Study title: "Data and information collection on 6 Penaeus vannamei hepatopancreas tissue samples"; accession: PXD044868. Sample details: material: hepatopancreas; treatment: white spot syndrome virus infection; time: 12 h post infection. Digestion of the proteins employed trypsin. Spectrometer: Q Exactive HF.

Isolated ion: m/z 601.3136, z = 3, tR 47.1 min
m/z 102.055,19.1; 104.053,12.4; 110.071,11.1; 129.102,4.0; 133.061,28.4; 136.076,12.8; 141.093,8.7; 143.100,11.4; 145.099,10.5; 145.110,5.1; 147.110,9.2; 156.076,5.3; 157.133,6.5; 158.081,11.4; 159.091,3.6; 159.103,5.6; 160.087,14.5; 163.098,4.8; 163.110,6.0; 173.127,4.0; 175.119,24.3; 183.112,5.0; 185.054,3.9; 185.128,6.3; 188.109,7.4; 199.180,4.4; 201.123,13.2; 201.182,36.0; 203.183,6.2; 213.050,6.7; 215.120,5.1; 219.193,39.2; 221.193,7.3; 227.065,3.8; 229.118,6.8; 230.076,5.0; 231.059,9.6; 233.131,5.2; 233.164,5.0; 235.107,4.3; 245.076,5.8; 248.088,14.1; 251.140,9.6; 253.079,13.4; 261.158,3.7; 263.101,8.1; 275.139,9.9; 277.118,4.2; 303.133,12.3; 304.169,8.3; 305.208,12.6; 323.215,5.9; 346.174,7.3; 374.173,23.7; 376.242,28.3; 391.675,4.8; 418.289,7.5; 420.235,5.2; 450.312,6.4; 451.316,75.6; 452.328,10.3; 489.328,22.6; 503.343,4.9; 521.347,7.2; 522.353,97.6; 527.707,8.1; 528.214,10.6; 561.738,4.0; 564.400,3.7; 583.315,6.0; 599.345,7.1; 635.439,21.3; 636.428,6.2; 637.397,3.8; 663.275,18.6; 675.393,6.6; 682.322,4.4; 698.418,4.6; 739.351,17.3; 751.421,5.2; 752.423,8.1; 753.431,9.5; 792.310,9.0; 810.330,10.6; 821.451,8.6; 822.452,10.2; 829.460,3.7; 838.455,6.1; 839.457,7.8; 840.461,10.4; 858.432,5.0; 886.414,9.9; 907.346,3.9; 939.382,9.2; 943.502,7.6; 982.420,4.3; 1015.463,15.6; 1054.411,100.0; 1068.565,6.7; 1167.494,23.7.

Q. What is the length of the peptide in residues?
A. It has 12 residues.

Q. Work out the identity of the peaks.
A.
- E immonium, 102.055
- a(2), 235.107
- b(2), 263.101
- y(1), 451.316
- y(2), 522.353
- b(8)^2, 527.707
- y(3), 635.439
- b(5), 663.275
- b(6), 810.330
- b(7), 939.382
- b(8), 1054.411
- b(9), 1167.494

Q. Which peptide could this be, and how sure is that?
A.
1. FDREDFEDLLAK(+304.21) - 0.99

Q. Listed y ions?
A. y1, y2 and y3.

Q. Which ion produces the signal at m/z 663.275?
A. That's b(5) at m/z 663.275, in other words the first 5 residues (FDRED), charge 1+.

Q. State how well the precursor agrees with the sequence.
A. The error is -0.6 ppm relative to the theoretical m/z of 601.3140.

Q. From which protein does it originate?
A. Large ribosomal subunit protein uL16 (C7M84_007135, A0A3R7QCC2), residues 201 to 212 (not unique: other genes encoding it, 1).